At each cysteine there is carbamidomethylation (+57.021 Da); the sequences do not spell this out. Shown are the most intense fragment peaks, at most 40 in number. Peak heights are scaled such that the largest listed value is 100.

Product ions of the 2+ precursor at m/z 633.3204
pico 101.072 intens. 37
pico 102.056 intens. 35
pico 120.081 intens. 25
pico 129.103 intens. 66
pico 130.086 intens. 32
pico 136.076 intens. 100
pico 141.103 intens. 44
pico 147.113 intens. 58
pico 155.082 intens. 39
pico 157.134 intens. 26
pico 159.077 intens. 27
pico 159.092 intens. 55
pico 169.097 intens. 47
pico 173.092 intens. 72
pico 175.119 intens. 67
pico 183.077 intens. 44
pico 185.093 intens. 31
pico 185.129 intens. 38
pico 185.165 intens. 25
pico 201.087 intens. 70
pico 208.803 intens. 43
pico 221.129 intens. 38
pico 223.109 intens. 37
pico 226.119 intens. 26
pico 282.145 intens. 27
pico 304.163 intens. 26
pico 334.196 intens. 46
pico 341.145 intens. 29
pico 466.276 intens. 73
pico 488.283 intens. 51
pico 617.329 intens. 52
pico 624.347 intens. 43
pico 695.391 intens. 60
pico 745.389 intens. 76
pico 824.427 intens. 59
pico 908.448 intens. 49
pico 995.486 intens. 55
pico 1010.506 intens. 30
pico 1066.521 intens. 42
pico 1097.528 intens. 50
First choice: APSWEASAPPPR
Confidence: confident
Mods: none
Elemental formula: C57H84N16O17
Calculated monoisotopic mass: 1264.6200 Da
Mass error: +4.9 ppm
Bonds covered: 7 of 11
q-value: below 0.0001
Protein match: G protein-regulated inducer of neurite outgrowth C-terminal domain-containing protein (GPRIN1, A0ABI7ZHQ7)
Protein's organism: Felis catus
Order not fixed by the main ion series: A1-P2, S7-A8
Explained peaks: 175.119 is y1; 466.276 is y4; 624.347 is y6; 695.391 is y7; 824.427 is y8; 1010.506 is y9; 1097.528 is y10; 169.097 is b2; 304.163 is y6-NH3++; 141.103 is a2; 102.056 is immonium E; 159.092 is immonium W

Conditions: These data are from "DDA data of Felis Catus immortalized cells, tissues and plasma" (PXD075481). Sampled organism(s): Felis catus. The sample: material: brain tissue; health: healthy. The digesting enzyme was trypsin. The instrument in this experiment was Q Exactive HF; ions were fragmented by HCD.